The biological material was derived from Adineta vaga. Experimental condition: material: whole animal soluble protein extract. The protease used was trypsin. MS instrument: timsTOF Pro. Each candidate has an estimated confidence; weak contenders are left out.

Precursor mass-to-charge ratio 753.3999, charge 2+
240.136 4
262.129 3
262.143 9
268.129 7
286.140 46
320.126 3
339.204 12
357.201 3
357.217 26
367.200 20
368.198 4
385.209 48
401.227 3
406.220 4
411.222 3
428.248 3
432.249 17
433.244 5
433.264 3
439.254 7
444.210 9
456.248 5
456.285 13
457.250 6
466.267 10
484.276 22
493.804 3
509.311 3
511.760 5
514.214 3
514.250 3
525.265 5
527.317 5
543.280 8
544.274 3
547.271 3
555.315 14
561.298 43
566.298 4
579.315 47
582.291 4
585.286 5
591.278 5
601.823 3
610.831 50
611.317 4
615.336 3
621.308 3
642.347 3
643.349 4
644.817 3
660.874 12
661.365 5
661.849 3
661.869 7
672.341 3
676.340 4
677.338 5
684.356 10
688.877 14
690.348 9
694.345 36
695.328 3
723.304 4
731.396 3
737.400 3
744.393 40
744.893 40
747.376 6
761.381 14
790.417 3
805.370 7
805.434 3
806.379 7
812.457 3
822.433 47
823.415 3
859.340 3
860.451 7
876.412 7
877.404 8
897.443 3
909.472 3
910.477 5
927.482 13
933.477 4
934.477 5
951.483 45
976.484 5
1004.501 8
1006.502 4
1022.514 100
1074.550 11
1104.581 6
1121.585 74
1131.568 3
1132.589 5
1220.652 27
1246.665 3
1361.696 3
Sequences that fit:
- EGVVVAEKDFGLDK: high, 99%
Molecular formula: C67H108N16O23 | Theoretical neutral mass: 1504.7773 Da | Error: +5.3 ppm | Bond coverage: 11 of 13 | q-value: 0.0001 | Measured neutral mass: 1504.785 Da | Residues whose order the peaks leave open: G2-V3, D13-K14
Assigned peaks: 262.14 [y2], 432.25 [y4], 579.32 [y5], 694.35 [y6], 822.43 [y7], 951.48 [y8], 1022.51 [y9], 511.76 [y9++], 1121.59 [y10], 561.30 [y10++], 1220.65 [y11], 610.83 [y11++], 688.88 [y13++], 286.14 [b3], 385.21 [b4], 484.28 [b5], 555.32 [b6], 684.36 [b7], 812.46 [b8], 927.48 [b9], 1074.55 [b10], 1131.57 [b11], 566.30 [b11++], 357.22 [y3-H2O], 676.34 [y6-H2O], 933.48 [y8-H2O], 1004.50 [y9-H2O], 601.82 [y11-H2O++], 268.13 [b3-H2O], 367.20 [b4-H2O], 466.27 [b5-H2O], 909.47 [b9-H2O], 456.29 [a5], 527.32 [a6], 744.39 [p-H2O++], 744.89 [p-NH3++], 320.13 [internal DFG], 444.21 [internal AEKD], 934.48 [y8-H2O isotope]